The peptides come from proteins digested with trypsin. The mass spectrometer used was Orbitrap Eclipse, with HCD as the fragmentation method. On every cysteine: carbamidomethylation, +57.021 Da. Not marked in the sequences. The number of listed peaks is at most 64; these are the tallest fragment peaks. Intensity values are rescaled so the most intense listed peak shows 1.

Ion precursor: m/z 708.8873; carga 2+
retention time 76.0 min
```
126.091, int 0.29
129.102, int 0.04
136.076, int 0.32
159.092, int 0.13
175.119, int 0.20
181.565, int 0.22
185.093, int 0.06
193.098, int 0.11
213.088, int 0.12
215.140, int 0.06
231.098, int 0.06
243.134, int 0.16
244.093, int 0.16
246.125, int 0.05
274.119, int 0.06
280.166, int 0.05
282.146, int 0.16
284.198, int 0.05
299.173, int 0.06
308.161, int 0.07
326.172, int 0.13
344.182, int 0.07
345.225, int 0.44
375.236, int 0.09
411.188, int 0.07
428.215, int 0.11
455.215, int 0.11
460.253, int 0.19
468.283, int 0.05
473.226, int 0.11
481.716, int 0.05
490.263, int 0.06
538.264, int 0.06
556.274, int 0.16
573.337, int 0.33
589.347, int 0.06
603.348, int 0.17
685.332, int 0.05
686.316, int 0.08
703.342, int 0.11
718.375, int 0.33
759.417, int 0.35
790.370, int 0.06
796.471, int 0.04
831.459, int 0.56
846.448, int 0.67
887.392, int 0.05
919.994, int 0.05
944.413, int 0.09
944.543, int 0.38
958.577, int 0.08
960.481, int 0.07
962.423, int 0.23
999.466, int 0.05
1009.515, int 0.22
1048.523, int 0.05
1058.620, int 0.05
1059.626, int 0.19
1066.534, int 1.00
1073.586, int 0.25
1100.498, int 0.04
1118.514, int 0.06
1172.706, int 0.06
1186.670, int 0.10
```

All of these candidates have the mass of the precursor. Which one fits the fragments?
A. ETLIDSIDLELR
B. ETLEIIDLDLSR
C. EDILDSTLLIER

B
How many b and y ions match? 6 for A, 12 for B and 2 for C.

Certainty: confident, 99%
Interpreted peaks:
175.119	y1
213.088	b2-H2O
231.098	b2
326.172	b3-H2O
344.182	b3
375.236	y3
455.215	b4-H2O
473.226	b4
490.263	y4
603.348	y5
718.375	y6
831.459	y7
944.543	y8
1073.586	y9
1186.670	y10